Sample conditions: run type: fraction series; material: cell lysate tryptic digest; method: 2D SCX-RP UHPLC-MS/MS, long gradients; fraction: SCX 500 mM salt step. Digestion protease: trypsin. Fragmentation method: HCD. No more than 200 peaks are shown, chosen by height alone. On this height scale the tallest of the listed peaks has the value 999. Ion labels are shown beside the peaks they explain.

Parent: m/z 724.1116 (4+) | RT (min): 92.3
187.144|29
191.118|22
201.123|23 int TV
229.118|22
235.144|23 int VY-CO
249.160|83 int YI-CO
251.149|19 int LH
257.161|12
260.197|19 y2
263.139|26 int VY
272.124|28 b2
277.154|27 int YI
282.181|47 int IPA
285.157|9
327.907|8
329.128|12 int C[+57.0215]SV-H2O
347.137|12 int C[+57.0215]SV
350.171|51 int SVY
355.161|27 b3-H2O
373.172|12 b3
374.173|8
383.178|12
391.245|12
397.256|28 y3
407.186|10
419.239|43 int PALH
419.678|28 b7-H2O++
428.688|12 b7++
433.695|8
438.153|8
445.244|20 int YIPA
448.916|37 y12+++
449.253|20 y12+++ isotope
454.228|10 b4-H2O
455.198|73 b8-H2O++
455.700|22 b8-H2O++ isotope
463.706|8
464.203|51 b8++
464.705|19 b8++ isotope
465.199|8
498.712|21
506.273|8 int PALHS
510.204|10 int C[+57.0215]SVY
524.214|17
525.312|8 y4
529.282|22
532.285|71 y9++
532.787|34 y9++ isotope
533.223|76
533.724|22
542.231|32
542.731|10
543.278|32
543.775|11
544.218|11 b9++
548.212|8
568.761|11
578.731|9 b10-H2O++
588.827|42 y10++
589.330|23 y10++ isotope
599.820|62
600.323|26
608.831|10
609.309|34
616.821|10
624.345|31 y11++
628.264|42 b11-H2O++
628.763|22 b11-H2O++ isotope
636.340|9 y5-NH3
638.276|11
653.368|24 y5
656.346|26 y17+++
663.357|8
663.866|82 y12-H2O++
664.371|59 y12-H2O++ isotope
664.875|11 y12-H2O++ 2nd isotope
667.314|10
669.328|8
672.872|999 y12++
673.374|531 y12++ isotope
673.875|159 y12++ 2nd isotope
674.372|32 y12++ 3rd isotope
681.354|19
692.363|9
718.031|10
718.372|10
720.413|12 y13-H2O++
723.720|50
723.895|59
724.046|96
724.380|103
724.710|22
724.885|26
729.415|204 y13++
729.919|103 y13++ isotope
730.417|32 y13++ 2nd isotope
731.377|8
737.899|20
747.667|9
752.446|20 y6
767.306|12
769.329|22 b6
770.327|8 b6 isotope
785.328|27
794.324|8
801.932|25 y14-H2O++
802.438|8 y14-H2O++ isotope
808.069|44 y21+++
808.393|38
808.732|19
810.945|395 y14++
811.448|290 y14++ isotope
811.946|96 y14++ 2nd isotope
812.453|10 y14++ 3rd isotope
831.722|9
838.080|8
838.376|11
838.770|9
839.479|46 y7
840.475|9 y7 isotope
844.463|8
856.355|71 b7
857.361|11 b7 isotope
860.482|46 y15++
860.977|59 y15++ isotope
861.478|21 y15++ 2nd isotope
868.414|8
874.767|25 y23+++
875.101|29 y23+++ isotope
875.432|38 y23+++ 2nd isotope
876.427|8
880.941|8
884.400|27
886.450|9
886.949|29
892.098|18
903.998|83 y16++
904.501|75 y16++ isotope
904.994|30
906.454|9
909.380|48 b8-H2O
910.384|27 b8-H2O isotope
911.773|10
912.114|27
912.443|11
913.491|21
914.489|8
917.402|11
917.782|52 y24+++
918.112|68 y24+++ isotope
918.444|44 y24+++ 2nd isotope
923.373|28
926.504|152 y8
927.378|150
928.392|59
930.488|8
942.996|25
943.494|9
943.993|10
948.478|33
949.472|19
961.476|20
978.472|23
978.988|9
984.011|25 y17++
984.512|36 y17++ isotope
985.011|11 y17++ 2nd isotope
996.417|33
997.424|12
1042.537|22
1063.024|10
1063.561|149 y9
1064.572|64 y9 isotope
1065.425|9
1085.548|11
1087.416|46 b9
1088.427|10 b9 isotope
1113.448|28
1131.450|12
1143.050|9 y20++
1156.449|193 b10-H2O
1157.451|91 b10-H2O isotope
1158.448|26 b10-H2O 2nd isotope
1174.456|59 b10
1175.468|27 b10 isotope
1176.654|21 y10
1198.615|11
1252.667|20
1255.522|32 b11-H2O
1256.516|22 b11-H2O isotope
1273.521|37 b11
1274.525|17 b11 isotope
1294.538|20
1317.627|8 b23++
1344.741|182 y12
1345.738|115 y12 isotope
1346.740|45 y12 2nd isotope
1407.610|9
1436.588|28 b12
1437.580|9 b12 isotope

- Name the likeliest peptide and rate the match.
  {"[+43.0058]-VETVHC[+57.0215]SAC[+57.0215]SVYIPALHSSVQQHLK": 0.99}

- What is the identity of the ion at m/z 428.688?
  Assignment for m/z 428.688: b7++, i.e. the first 7 residues (VETVHCS), charge 2+.